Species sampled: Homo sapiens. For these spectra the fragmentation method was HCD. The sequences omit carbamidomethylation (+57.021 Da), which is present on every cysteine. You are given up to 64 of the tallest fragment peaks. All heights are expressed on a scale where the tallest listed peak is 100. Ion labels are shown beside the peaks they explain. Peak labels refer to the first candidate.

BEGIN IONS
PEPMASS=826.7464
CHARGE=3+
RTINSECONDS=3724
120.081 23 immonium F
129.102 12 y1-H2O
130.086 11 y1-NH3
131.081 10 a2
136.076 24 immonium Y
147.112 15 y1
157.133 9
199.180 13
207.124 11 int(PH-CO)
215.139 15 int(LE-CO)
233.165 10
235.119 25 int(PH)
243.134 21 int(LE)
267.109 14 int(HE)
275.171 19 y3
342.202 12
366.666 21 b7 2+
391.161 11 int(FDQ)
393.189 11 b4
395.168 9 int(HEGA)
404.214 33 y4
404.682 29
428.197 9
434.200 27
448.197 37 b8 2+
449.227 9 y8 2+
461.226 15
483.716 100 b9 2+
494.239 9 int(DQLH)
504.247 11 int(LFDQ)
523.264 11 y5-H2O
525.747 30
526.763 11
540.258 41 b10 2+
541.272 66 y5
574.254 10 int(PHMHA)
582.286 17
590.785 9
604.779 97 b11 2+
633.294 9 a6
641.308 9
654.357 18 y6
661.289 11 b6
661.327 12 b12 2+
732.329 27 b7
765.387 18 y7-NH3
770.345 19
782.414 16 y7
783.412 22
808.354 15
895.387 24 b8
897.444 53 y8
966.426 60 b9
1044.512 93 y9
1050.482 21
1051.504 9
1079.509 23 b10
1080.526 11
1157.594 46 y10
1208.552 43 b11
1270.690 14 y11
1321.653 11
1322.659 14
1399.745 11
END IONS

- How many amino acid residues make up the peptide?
  Residue count: 22.

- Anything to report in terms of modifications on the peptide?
  None.

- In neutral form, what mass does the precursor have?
  First m/z − 1.00728, then × 3: 2477.217 Da.

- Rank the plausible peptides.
  SAPHMHAYALELLFDQLHEGAK
Probability correct: 0.99
Close rivals: n/a

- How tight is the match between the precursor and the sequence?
  The computed m/z is 826.7460; the error is therefore +0.5 ppm.

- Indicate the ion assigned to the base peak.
  The ion observed at m/z 483.716 is b9 2+. It represents the first 9 residues (SAPHMHAYA), charge 2+.